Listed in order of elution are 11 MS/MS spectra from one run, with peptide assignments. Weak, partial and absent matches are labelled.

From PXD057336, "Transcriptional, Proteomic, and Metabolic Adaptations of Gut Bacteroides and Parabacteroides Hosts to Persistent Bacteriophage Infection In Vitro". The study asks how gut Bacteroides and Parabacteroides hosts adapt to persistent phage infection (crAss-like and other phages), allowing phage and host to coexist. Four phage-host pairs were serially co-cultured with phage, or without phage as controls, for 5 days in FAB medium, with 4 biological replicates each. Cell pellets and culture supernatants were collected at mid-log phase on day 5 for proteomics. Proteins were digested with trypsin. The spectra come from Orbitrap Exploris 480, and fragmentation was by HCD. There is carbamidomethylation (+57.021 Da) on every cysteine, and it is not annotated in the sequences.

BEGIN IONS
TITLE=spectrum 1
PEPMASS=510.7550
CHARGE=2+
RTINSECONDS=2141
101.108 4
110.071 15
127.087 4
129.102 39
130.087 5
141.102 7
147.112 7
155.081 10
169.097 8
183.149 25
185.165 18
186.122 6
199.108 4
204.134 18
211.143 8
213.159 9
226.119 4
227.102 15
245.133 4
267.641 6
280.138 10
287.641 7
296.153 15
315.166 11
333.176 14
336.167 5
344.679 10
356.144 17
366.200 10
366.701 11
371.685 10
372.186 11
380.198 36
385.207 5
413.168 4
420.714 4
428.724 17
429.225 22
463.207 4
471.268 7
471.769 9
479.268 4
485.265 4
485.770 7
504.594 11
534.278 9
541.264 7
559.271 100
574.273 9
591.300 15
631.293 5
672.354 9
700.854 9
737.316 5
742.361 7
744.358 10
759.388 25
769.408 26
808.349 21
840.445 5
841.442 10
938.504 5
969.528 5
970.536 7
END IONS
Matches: no reliable match
Some peaks fit a peptide that may have been co-isolated: KGPNHGPAPIPEEGK (3+), giving y1 at 147.112; b2 at 186.122; y2 at 204.134; y3 at 333.176; b5 at 534.278; y5 at 559.271; b6 at 591.300; y6 at 672.354; b8 at 759.388; y7 at 769.408; y8 at 840.445; b10 at 969.528

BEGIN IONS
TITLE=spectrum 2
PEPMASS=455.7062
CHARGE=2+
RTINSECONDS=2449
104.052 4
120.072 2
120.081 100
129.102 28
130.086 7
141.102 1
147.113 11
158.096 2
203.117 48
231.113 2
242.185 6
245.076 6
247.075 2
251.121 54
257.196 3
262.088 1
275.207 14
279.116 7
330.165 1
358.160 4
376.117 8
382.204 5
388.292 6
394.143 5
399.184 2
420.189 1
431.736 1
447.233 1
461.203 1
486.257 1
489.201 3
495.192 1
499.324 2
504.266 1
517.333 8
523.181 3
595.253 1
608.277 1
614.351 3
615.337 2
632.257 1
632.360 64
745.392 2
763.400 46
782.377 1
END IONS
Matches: no confident match
Some peaks fit a peptide that may have been co-isolated: FMDEIKK (2+), giving y1 at 147.113; y2 at 275.207; b2 at 279.116; y3 at 388.292; b3 at 394.143; y4 at 517.333; y5 at 632.360; y6 at 763.400

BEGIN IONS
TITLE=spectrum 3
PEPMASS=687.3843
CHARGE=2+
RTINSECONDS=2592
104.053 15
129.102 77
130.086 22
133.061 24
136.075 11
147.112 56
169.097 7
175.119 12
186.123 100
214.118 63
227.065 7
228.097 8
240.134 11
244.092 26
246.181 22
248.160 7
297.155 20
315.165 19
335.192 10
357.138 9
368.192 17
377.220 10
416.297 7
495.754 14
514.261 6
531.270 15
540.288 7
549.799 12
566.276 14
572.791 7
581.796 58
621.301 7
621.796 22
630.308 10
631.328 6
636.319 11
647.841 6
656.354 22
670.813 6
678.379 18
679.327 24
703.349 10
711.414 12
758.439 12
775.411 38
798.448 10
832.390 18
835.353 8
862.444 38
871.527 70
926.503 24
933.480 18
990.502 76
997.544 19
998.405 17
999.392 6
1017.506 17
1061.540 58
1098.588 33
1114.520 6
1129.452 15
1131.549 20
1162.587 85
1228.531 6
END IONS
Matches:
- GTSEKPIINVSTK [0.70]
Peak assignments: y1-H2O at 129.102; y1-NH3 at 130.086; y1 at 147.112; b3-H2O at 228.097; y2 at 248.160; y3 at 335.192; b4-H2O at 357.138; y5-NH3 at 531.270; parent-H2O^2+ at 678.379; y8 at 871.527
Probably co-isolated: NVTAGASPM(ox)DIKR (2+), giving y1 at 175.119; b2 at 214.118; b3 at 315.165; y3 at 416.297; b6 at 514.261; y6 at 775.411; y7 at 862.444; y8 at 933.480; y9 at 990.502; y10 at 1061.540; y11 at 1162.587

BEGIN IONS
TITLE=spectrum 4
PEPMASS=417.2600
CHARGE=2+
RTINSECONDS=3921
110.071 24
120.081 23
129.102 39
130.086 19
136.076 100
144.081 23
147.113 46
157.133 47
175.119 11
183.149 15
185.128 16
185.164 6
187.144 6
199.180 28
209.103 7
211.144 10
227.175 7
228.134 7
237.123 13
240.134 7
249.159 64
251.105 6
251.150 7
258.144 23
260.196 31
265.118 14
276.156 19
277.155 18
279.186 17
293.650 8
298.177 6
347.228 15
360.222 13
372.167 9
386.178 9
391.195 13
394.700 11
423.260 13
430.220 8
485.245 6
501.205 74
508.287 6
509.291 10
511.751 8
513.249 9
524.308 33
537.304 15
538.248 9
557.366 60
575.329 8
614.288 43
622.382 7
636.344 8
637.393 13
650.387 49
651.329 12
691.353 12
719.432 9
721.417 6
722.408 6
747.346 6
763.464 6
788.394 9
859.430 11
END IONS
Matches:
- YLPISIK [0.30]
Peak assignments: y1-H2O at 129.102; y1-NH3 at 130.086; imm. Y at 136.076; y1 at 147.113; a2 at 249.159; y2 at 260.196; b2 at 277.155; y5^2+ at 279.186; int PIS at 298.177; y3 at 347.228; y5 at 557.366

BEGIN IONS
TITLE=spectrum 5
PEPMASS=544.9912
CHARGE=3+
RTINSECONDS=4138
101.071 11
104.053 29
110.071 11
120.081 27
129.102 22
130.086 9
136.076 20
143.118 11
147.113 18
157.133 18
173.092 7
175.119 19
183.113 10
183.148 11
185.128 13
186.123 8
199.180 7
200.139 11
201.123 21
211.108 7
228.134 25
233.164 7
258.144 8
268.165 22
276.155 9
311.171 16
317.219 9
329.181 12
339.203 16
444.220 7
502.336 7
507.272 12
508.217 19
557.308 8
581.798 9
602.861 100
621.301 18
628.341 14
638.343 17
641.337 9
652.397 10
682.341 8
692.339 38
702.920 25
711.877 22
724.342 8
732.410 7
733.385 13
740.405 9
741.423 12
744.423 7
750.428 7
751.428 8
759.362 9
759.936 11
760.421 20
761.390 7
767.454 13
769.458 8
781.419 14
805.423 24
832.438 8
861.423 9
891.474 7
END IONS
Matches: unknown

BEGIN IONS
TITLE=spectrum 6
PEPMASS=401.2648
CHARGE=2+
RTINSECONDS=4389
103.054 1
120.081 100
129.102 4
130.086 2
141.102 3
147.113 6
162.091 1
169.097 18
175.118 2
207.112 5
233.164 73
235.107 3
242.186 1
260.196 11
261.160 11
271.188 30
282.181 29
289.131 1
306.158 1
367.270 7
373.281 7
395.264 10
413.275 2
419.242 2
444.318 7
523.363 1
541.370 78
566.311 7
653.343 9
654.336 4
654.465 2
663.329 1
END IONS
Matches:
- FLPAILK [0.95]
Residues the ladder does not order: F1-L2
Peak assignments: imm. F at 120.081; y1-H2O at 129.102; y1-NH3 at 130.086; int PA-CO at 141.102; y1 at 147.113; int PA at 169.097; a2 at 233.164; y2-H2O at 242.186; y2 at 260.196; b2 at 261.160; y5^2+ at 271.188; int LPA at 282.181; y3 at 373.281; int LPAI at 395.264; y4 at 444.318; y5 at 541.370

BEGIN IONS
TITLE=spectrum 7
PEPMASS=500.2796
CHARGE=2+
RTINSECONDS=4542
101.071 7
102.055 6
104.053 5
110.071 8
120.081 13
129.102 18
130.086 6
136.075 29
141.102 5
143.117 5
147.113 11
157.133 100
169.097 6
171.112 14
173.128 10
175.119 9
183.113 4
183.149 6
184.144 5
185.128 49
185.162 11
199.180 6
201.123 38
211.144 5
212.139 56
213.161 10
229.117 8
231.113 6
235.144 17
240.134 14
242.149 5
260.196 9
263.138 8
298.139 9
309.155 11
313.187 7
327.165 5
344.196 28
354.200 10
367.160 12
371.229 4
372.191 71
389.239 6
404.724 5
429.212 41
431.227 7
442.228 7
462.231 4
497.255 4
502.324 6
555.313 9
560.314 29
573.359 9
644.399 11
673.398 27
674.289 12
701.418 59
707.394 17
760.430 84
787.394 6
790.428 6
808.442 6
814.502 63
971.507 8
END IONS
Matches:
- (pyro)-QKSLEGNLK [0.55]
Peak assignments: imm. Q at 101.071; imm. E at 102.055; y1-H2O at 129.102; y1-NH3 at 130.086; y1 at 147.113; a2 at 212.139; b2 at 240.134; y2 at 260.196; b3-H2O at 309.155; b3 at 327.165
Probably co-isolated: AILGAALELK (2+), giving b2 at 185.128; y3 at 389.239; y4 at 502.324; y5 at 573.359; y6 at 644.399; y7 at 701.418; y8 at 814.502

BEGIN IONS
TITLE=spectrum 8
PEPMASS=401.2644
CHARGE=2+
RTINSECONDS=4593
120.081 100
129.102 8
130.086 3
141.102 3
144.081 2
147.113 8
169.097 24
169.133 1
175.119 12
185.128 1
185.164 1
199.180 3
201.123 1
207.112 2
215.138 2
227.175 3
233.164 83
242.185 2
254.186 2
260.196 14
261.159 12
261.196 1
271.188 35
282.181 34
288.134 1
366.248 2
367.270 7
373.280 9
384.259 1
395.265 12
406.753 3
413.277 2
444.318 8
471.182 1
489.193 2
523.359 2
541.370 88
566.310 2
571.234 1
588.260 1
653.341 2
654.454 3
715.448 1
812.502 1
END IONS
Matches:
- FLPAILK [0.95]
Residues the ladder does not order: none
Peak assignments: imm. F at 120.081; y1-H2O at 129.102; y1-NH3 at 130.086; int PA-CO at 141.102; y1 at 147.113; int PA at 169.097; int AI at 185.128; int IL-CO at 199.180; int IL at 227.175; a2 at 233.164; y2-H2O at 242.185; y2 at 260.196; b2 at 261.159; y5^2+ at 271.188; int LPA at 282.181; y3 at 373.280; int LPAI at 395.265; y4 at 444.318; y5 at 541.370; y6 at 654.454

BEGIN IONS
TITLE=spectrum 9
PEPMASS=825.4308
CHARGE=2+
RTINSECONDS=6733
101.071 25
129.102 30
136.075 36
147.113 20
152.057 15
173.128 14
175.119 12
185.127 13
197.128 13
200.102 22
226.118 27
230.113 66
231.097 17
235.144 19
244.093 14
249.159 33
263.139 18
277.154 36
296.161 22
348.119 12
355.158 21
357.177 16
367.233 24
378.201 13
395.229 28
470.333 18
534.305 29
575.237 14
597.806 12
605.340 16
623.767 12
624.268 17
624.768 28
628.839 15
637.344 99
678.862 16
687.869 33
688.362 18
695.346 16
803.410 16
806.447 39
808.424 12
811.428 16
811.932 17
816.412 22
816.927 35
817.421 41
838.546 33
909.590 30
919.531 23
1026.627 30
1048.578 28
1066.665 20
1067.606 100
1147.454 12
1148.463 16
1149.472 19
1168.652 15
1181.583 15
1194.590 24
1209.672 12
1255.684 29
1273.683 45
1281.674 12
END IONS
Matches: unidentified
Some peaks fit a peptide that may have been co-isolated: LYTPQEISAM(ox)ILQK (2+), giving y1 at 147.113; b2 at 277.154; b3 at 378.201; y7 at 806.447; y8 at 919.531; y9 at 1048.578; y11 at 1273.683

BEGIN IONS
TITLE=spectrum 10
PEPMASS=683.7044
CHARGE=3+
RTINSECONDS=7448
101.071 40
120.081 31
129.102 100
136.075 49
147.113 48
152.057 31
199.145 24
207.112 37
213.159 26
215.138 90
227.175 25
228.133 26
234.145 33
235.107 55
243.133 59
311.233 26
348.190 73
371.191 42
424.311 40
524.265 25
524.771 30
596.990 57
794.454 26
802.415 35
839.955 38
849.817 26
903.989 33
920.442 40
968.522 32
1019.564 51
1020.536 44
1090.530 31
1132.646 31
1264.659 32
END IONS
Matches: unassigned

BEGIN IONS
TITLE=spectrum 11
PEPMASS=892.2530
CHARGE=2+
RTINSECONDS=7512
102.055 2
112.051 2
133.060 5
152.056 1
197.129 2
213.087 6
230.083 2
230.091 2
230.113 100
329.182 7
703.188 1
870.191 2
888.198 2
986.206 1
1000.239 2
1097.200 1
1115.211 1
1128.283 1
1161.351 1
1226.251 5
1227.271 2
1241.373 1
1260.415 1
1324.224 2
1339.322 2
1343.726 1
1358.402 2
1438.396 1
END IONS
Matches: no peptide assigned